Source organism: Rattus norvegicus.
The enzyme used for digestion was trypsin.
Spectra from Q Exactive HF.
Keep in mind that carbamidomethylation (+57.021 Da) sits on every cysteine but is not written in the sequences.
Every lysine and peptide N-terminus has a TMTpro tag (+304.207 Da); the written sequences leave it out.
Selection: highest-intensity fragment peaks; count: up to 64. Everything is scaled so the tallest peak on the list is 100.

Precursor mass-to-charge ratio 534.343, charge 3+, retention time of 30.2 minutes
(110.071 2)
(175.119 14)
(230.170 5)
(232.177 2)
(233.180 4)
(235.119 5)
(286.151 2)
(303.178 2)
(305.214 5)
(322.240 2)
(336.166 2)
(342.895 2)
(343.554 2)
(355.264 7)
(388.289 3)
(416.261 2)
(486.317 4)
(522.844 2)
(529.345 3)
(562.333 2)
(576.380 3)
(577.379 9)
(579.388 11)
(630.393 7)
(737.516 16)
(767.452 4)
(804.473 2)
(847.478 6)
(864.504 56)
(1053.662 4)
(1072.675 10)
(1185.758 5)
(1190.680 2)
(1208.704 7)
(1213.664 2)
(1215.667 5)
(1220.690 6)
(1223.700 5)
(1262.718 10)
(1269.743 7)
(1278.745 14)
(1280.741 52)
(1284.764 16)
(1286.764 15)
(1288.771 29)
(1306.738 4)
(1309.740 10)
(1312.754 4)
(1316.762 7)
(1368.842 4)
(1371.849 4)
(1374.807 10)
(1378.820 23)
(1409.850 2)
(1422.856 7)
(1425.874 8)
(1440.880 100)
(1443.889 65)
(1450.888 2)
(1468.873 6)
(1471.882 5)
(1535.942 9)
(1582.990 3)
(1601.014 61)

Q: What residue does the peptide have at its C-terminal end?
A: Arginine, R.

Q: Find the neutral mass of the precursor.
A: 1600.007 Da, from (m/z − 1.00728) × 3.

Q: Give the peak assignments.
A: 175.119 y1, 303.178 y2, 416.261 y3, 529.345 y4, 630.393 y5, 767.452 y6, 864.504 y7, 737.516 b1, 486.317 b3++, 1072.675 b4, 1185.758 b5, 286.151 y2-NH3, 847.478 y7-NH3, 1601.014 p, 110.071 Imm-H, 305.214 intact tag

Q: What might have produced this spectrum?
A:
* KPHTLLQR - 99%

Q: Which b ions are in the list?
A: b1, b3, b4 and b5.